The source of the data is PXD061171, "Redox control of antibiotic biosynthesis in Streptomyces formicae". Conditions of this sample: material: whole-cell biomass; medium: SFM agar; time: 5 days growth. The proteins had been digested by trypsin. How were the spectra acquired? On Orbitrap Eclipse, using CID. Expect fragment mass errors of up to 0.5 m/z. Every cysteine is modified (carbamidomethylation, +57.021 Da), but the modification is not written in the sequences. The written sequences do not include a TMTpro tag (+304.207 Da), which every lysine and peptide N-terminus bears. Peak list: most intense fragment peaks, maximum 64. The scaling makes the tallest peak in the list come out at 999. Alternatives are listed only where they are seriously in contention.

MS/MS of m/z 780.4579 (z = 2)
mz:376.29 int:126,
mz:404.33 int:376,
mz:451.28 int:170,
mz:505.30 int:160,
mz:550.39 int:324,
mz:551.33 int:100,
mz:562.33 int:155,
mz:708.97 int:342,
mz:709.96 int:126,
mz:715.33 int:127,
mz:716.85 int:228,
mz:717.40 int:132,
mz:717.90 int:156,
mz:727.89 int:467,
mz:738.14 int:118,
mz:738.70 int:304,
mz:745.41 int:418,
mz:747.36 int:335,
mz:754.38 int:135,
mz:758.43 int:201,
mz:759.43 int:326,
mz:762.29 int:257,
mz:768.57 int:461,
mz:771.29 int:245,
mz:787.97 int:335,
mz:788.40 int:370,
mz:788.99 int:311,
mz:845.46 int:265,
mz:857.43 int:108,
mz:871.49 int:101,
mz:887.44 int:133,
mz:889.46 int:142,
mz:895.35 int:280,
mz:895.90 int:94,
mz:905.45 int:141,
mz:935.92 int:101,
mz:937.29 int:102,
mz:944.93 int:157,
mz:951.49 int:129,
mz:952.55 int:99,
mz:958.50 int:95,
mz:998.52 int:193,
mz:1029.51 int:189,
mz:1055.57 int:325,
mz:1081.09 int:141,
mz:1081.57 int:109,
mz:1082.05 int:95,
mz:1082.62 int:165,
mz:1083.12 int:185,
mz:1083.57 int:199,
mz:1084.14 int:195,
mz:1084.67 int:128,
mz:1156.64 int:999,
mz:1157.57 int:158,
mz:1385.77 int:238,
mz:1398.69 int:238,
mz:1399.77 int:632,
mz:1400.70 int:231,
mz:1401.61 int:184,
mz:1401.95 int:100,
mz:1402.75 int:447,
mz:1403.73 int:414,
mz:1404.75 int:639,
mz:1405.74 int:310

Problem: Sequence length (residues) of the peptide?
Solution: 13 residues in total.

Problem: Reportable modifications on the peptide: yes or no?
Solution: No, there is none to report.

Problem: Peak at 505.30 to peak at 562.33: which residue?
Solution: The two peaks differ by 57.03; this matches glycine (G), residue mass 57.02.

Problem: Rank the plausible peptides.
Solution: {"VTGPGELSGLAVR": 0.99}

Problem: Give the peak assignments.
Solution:
m/z 376.29: a1+
m/z 404.33: b1+
m/z 451.28: y9++
m/z 505.30: b2+
m/z 562.33: b3+
m/z 715.33: y7+
m/z 845.46: b6+
m/z 958.50: b7+
m/z 998.52: y10+
m/z 1055.57: y11+
m/z 1156.64: y12+
m/z 1157.57: y12+ 13C
m/z 1385.77: b12+